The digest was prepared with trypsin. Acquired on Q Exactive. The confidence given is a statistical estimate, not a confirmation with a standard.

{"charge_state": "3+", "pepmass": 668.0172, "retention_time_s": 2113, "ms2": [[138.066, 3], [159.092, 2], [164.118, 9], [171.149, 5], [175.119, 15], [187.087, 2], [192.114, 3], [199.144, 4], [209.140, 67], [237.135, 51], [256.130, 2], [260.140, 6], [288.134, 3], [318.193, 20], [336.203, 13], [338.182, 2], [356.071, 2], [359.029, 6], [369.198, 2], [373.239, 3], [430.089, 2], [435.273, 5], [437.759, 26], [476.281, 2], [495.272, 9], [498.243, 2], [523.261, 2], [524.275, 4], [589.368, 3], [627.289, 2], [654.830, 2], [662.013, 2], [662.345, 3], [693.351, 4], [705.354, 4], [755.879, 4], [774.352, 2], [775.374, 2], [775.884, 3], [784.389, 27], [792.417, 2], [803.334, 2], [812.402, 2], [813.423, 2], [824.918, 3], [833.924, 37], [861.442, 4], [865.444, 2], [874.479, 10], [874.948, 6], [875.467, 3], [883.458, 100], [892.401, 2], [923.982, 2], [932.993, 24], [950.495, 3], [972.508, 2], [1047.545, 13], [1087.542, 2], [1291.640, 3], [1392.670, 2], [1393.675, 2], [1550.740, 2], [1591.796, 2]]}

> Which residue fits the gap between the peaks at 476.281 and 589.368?
Taking the difference yields 113.087, in agreement with leucine or isoleucine (L/I), residue mass 113.084.

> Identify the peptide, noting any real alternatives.
1. HVVVGTTGFDDERLTTVR [99%]

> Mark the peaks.
* 171.149 = VV-28 internal
* 175.119 = y1
* 199.144 = VV internal
* 209.140 = a2
* 237.135 = b2
* 318.193 = b3-18
* 336.203 = b3
* 373.239 = y6^2
* 435.273 = b4
* 437.759 = y7^2
* 476.281 = y4
* 495.272 = y8^2
* 589.368 = y5
* 654.830 = y11^2
* 662.013 = parent-18^3
* 662.345 = parent-17^3
* 705.354 = y12^2
* 755.879 = y13^2
* 775.884 = y14-17^2
* 784.389 = y14^2
* 824.918 = y15-18^2
* 833.924 = y15^2
* 874.948 = y16-17^2
* 883.458 = y16^2
* 923.982 = y17-18^2
* 932.993 = y17^2
* 972.508 = y8-17
* 1087.542 = y9-17
* 1291.640 = y11-17
* 1392.670 = y12-17
* 1393.675 = y12-17 iso1
* 1550.740 = y14-17